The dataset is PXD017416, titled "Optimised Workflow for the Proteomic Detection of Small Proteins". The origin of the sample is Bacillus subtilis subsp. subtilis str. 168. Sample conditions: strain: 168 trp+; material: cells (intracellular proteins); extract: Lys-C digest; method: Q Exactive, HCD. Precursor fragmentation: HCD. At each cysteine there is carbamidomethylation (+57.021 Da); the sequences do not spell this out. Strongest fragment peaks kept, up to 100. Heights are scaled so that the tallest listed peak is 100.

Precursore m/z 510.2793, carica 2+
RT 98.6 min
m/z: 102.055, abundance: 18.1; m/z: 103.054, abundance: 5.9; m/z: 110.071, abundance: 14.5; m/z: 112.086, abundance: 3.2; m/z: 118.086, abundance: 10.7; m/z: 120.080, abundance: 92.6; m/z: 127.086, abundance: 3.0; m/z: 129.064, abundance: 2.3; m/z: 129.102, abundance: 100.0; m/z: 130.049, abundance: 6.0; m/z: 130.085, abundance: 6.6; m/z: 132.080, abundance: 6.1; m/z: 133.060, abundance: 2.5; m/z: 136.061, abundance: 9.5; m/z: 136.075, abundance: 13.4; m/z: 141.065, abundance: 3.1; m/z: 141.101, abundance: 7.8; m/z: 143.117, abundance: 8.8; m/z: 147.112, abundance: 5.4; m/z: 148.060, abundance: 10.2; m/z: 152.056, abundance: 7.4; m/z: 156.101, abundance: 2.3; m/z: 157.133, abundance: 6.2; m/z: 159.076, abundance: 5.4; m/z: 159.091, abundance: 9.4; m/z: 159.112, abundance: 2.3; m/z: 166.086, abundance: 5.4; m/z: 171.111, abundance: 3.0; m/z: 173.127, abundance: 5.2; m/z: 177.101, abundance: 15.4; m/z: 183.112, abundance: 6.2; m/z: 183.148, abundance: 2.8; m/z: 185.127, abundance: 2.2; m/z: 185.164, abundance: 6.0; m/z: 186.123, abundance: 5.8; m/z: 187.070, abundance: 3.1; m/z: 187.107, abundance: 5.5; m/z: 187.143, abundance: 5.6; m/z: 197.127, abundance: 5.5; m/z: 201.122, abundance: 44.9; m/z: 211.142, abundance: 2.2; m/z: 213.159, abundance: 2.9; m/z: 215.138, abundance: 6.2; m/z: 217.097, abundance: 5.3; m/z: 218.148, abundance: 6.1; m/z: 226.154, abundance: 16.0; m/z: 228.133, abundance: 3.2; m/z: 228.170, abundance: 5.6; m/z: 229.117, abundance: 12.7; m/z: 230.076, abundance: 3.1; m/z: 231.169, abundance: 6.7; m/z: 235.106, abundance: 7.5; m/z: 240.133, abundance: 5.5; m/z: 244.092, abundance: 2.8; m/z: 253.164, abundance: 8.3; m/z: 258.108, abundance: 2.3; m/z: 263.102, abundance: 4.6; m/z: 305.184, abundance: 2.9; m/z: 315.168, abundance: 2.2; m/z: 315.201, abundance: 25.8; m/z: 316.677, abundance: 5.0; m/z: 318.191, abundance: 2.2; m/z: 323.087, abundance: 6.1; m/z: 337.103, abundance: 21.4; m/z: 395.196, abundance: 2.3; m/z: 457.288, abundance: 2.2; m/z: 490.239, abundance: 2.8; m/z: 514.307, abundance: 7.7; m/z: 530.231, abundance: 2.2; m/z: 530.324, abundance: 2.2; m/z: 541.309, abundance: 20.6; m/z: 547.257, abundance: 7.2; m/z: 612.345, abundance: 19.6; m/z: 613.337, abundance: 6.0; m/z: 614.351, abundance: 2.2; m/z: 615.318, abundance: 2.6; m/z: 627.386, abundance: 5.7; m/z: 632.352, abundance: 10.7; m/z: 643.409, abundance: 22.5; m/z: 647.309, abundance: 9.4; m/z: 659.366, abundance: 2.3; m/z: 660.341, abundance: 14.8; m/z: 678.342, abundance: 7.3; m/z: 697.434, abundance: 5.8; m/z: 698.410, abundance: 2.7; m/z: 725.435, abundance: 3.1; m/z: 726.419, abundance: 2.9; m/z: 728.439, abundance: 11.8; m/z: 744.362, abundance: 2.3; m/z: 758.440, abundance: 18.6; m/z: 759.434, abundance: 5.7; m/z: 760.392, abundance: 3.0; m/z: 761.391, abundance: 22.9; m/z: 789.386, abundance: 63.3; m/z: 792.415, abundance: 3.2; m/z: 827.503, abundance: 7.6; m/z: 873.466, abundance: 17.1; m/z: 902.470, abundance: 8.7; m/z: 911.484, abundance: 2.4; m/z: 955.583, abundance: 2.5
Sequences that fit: {"GFERGLELV": "very likely"}
Modifications: none | Calculated monoisotopic mass: 1018.5447 Da | Explained intensity: 29% | Species: Bacillus subtilis | Residues whose order the peaks leave open: G1-R4
What each peak is: 102.055 = imm(E) | 112.086 = imm(R-NH3) | 118.086 = y1 | 120.080 = imm(F) | 177.101 = a2 | 213.159 = y2-H2O | 231.169 = y2 | 395.196 = b7++ | 490.239 = b4 | 530.231 = b5-NH3 | 547.257 = b5 | 632.352 = a6 | 660.341 = b6 | 761.391 = a7 | 789.386 = b7 | 902.470 = b8